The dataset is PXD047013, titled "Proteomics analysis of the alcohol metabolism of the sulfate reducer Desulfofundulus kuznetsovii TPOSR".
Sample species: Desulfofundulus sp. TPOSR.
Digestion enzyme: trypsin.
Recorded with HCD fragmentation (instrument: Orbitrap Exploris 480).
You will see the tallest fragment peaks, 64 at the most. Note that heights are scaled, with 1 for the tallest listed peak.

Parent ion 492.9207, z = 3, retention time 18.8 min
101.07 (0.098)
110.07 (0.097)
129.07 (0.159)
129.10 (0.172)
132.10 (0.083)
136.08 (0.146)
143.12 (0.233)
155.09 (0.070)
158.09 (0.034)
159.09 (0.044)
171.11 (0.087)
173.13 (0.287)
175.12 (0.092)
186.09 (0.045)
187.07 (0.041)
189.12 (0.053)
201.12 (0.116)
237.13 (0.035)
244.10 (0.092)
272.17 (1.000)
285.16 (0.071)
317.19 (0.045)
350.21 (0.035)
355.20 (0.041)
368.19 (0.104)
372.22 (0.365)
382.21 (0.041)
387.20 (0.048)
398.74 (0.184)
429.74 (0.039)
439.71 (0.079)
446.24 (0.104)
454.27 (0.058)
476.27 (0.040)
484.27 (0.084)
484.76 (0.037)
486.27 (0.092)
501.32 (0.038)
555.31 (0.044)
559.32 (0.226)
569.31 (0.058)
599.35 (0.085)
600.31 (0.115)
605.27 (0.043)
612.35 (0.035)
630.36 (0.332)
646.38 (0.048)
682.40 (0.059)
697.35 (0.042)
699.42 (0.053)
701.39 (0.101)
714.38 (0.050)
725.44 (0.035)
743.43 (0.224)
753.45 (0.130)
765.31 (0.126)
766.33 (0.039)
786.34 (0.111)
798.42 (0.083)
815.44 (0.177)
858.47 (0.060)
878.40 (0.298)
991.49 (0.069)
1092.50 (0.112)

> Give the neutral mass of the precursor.
A neutral mass of 1475.740 Da follows from (m/z − 1.00728) × 3.

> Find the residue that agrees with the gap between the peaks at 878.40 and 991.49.
The distance between the peaks is 113.09, which fits the residue mass of leucine or isoleucine (L/I), 113.08.

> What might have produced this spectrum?
ISRENYDLVDPR, 0.99

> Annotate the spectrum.
m/z 136.08: immonium Y
m/z 158.09: y1-NH3
m/z 173.13: a2
m/z 175.12: y1
m/z 201.12: b2
m/z 272.17: y2
m/z 387.20: y3
m/z 439.71: b7 2+
m/z 486.27: b4
m/z 599.35: y5
m/z 600.31: b5
m/z 697.35: y6-NH3
m/z 714.38: y6
m/z 878.40: b7
m/z 991.49: b8

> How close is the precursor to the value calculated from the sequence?
Taking 492.9196 as the calculated m/z, the error equals +2.3 ppm.

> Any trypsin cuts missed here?
Missed cleavage count: 1; located after R3.

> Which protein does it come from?
Trehalose synthase (ADP-glucose) (SAMN02745219_00154, A0A1M6AI09, Desulfofundulus thermosubterraneus), residues 101 to 112.